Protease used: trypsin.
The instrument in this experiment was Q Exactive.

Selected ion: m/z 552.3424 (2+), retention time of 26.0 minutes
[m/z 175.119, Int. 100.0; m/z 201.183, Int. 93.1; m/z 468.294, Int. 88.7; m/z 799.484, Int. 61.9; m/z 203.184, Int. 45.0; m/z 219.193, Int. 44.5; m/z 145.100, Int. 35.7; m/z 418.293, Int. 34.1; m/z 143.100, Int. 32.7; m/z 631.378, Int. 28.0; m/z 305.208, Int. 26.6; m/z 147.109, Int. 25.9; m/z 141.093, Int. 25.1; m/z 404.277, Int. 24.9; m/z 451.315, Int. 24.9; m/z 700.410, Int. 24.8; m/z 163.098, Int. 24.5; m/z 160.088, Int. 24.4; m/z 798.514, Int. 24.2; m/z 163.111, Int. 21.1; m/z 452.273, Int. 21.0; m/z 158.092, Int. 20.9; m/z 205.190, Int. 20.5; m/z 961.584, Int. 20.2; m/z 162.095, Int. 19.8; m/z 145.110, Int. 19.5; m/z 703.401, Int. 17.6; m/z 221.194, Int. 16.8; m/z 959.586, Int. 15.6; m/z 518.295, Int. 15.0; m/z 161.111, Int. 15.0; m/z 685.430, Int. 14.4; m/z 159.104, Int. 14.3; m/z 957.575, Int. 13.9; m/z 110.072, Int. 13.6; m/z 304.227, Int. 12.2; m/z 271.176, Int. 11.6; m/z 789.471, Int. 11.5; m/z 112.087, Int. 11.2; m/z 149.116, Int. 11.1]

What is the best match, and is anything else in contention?
(+304.21)-VNQGLIR
Certainty: 90%
Alternative assignments: n/a

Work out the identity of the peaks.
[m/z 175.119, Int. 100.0 y_1; m/z 201.183, Int. 93.1 ?; m/z 468.294, Int. 88.7 ?; m/z 799.484, Int. 61.9 ?; m/z 203.184, Int. 45.0 ?; m/z 219.193, Int. 44.5 ?; m/z 145.100, Int. 35.7 ?; m/z 418.293, Int. 34.1 ?; m/z 143.100, Int. 32.7 ?; m/z 631.378, Int. 28.0 ?; m/z 305.208, Int. 26.6 ?; m/z 147.109, Int. 25.9 ?; m/z 141.093, Int. 25.1 ?; m/z 404.277, Int. 24.9 b_1; m/z 451.315, Int. 24.9 ?; m/z 700.410, Int. 24.8 y_6; m/z 163.098, Int. 24.5 ?; m/z 160.088, Int. 24.4 ?; m/z 798.514, Int. 24.2 ?; m/z 163.111, Int. 21.1 ?; m/z 452.273, Int. 21.0 ?; m/z 158.092, Int. 20.9 y_1-NH3; m/z 205.190, Int. 20.5 ?; m/z 961.584, Int. 20.2 ?; m/z 162.095, Int. 19.8 ?; m/z 145.110, Int. 19.5 ?; m/z 703.401, Int. 17.6 b_4; m/z 221.194, Int. 16.8 ?; m/z 959.586, Int. 15.6 ?; m/z 518.295, Int. 15.0 ?; m/z 161.111, Int. 15.0 ?; m/z 685.430, Int. 14.4 ?; m/z 159.104, Int. 14.3 ?; m/z 957.575, Int. 13.9 ?; m/z 110.072, Int. 13.6 ?; m/z 304.227, Int. 12.2 ?; m/z 271.176, Int. 11.6 y_2-NH3; m/z 789.471, Int. 11.5 ?; m/z 112.087, Int. 11.2 immonium R-NH3; m/z 149.116, Int. 11.1 ?]